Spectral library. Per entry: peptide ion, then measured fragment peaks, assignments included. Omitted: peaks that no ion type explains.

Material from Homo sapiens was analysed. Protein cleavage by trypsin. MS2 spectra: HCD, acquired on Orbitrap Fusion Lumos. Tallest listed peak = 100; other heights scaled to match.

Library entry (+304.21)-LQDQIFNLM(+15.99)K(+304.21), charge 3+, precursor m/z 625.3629
120.081 36 Imm-F
244.093 12 int(QD)
262.119 9 int(FN)
267.682 6 y2-CH4SO++
299.681 6 y2++
305.214 10 tag ion
356.224 7 y3++
418.299 30 b1
451.320 43 y1
534.357 26 y2-CH4SO
546.358 33 b2
598.356 32 y2
647.442 11 y3-CH4SO
661.384 33 b3
711.440 13 y3
761.446 7 a4
761.485 9 y4-CH4SO
789.443 100 b4
825.482 10 y4
874.531 8 a5
902.527 40 b5
908.552 9 y5-CH4SO
1049.595 9 b6
1163.636 7 b7
Probability correct: 0.99

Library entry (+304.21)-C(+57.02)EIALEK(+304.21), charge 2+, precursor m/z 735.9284
305.214 41 tag ion
451.320 79 y1
465.245 47 b1
566.292 18 a2
580.362 49 y2
594.288 86 b2
679.377 15 a3
693.447 51 y3
707.372 95 b3
764.483 73 y4
778.409 100 b4
877.568 30 y5
891.492 77 b5
992.535 9 a6
1006.608 24 y6
1020.534 87 b6
Probability correct: 0.99

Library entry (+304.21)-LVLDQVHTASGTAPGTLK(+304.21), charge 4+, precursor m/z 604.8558
110.071 15 Imm-H
155.082 12 int(PG)
238.119 13 int(PGT-H2O)
256.129 13 int(PGT)
401.262 28 y5-H2O++
410.267 28 y5++
418.299 9 b1
451.320 100 y1
517.367 11 b2
555.336 19 b7++
564.404 36 y2
596.854 11 b8-H2O++
632.373 14 b9-H2O++
641.378 12 b9++
665.452 11 y3
684.894 10 b10++
704.399 11 b11-H2O++
704.463 12 y4-H2O
713.405 9 b11++
722.473 22 y4
745.478 14 b4
754.923 44 b12-H2O++
755.424 48 b12-H2O++ iso1
763.930 13 b12++
764.430 14 b12++ iso1
790.442 22 b13-H2O++
790.943 33 b13-H2O++ iso1
799.447 16 b13++
801.515 10 y5-H2O
873.536 19 b5
972.604 29 b6
Probability correct: 0.99

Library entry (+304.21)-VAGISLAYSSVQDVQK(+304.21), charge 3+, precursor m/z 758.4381
136.076 61 Imm-Y
244.093 20 int(QD)
305.214 12 tag ion
343.161 18 int(VQD)
404.283 23 b1
451.320 91 y1
475.320 15 b2
532.341 20 b3
562.352 29 y2-NH3
579.378 97 y2
645.425 47 b4
678.447 39 y3
714.447 56 b5-H2O
732.457 66 b5
793.474 47 y4
827.531 19 b6-H2O
845.542 40 b6
904.501 18 y5-NH3
916.578 100 b7
921.531 43 y5
1079.639 18 b8
1235.692 13 b10-H2O
1236.697 15 b10-H2O iso1
Probability correct: 0.99

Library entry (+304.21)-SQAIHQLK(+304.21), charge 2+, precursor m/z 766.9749
305.214 20 tag ion
392.247 14 b1
451.320 57 y1
520.306 12 b2
563.347 12 a3
564.404 50 y2
591.343 63 b3
675.436 11 y3-NH3
676.432 17 a4
692.463 36 y3
704.427 82 b4
757.968 11 precursor-H2O++
758.461 27 precursor-NH3++
813.491 16 a5
829.521 100 y4
841.486 49 b5
942.605 14 y5
969.544 52 b6
1013.641 13 y6
1082.628 37 b7
1141.703 12 y7
Probability correct: 0.99